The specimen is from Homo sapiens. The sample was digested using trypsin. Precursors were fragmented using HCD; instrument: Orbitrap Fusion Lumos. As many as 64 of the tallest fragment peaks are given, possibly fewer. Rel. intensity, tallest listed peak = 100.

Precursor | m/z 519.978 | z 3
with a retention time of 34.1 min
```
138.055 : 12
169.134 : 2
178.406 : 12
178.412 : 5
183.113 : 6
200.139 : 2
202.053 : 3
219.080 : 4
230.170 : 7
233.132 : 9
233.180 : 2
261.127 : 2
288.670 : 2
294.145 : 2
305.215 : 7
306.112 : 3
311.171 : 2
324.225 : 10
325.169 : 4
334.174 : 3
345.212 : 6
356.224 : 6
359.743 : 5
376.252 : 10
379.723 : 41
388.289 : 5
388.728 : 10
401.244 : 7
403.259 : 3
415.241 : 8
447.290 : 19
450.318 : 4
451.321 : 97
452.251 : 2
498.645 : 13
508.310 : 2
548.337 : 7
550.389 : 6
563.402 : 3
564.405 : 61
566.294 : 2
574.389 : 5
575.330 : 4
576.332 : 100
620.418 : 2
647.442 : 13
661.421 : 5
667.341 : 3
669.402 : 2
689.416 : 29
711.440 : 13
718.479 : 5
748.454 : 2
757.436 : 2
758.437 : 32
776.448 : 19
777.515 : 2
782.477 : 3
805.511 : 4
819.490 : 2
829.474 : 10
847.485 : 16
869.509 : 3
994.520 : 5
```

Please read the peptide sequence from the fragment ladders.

The neutral mass calculated from the precursor m/z 519.978 and charge 3+ is 1556.912 Da.

The y ladder begins at 19.018 (water plus a proton) and is read from the C-terminus:
y1 451.321: +432.303 = K(+304.21)
y2 564.405: +113.084 = L/I
y3 711.440: +147.035 = M(+15.99)
y4 782.477: +71.037 = A
y5 869.509: +87.032 = S
Subtracting the last y ion from MH+: 688.41 = a gap, left open

Take a proton (1.007) as the start and read the b series from the N-terminus:
b1 376.252: +375.245 = A with the terminal +304.21
b2 447.290: +71.038 = A
b3 576.332: +129.042 = E
b4 689.416: +113.084 = L/I
b5 776.448: +87.032 = S
b6 847.485: +71.037 = A
b7 994.520: +147.035 = M(+15.99)
Mass difference, last b ion to MH+ minus H2O: 545.39 = a mass that would fit K(+304.21) + L/I

Peptide: (+304.21)-AAEISAM(+15.99)LK(+304.21) | calculated mass: 1556.909 Da. Telling L from I takes more than these masses.

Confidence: near certain, 99%
Annotated peaks:
  219.080 internal AM(+15.99)
  233.132 internal M(+15.99)L-CO
  261.127 internal M(+15.99)L
  305.215 cleaved tag
  306.112 internal SAM(+15.99)
  324.225 y3-CH4SO++
  356.224 y3++
  376.252 b1
  447.290 b2
  451.321 y1
  498.645 precursor-CH4SO+++
  548.337 a3
  564.405 y2
  576.332 b3
  647.442 y3-CH4SO
  661.421 a4
  689.416 b4
  711.440 y3
  718.479 y4-CH4SO
  748.454 a5
  758.437 b5-H2O
  776.448 b5
  782.477 y4
  805.511 y5-CH4SO
  819.490 a6
  829.474 b6-H2O
  847.485 b6
  869.509 y5
  994.520 b7